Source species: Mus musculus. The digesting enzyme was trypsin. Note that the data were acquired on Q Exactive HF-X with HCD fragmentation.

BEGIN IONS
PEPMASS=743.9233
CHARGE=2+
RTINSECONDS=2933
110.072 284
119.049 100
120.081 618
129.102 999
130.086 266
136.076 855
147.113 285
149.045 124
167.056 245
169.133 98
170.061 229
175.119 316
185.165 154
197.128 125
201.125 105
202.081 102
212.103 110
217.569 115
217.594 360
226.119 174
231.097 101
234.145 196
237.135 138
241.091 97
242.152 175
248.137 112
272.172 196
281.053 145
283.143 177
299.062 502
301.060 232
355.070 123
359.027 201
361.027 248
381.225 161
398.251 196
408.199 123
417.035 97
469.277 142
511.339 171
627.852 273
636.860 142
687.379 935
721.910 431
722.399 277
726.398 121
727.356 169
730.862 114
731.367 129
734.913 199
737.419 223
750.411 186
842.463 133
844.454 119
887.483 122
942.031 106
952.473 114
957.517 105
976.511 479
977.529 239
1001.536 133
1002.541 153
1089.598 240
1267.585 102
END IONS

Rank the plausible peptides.
- LQRLPEYTPRTL [very high, 99%]

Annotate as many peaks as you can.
{"immonium Y": 136.076, "b2": 242.152, "b3-17": 381.225, "b3": 398.251, "y4-17": 469.277, "b4": 511.339, "b10^2": 627.852, "y11^2": 687.379, "prec-18^2": 734.913, "b6": 737.419, "y6": 750.411, "y8": 976.511, "b8": 1001.536, "b8+i": 1002.541, "y9": 1089.598}

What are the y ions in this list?
y6, y8, y9 and y11.

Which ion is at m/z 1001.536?
Identity of m/z 1001.536: b8 - the first 8 residues (LQRLPEYT), charge 1+.

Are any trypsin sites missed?
2 altogether: after R3 and R10.

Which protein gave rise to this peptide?
Protein RCC2 (Rcc2, Q8BK67), residues 509 to 520.